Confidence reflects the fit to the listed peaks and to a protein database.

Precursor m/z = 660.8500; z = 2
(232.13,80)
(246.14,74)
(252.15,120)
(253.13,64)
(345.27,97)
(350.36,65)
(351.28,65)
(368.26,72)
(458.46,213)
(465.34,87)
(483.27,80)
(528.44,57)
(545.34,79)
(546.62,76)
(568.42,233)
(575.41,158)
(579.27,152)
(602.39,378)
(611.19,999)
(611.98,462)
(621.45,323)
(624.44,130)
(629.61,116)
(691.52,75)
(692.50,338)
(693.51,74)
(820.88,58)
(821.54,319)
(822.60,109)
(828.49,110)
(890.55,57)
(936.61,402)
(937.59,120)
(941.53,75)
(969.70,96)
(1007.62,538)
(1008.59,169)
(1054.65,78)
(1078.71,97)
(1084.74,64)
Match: [+57.0215]-QKADEAYLIGR (moderate)
Ion assignments: 232.13 y2, 345.27 y3, 458.46 y4, 621.45 y5, 692.50 y6, 821.54 y7, 936.61 y8, 1007.62 y9, 568.42 y10 2+, 545.34 b9 2+, 368.26 b3-NH3, 483.27 b4-NH3, 693.51 y6 M+1, 822.60 y7 M+1, 937.59 y8 M+1, 1008.59 y9 M+1

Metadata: The biological material was derived from Homo sapiens. Sample conditions: strain: MDA-MB-231; material: cells; extract: avidin pulldown of biotinylated proteins. Digestion protease: trypsin. Spectra were acquired on LTQ Orbitrap Velos. Fragment m/z values are accurate only to about 0.5.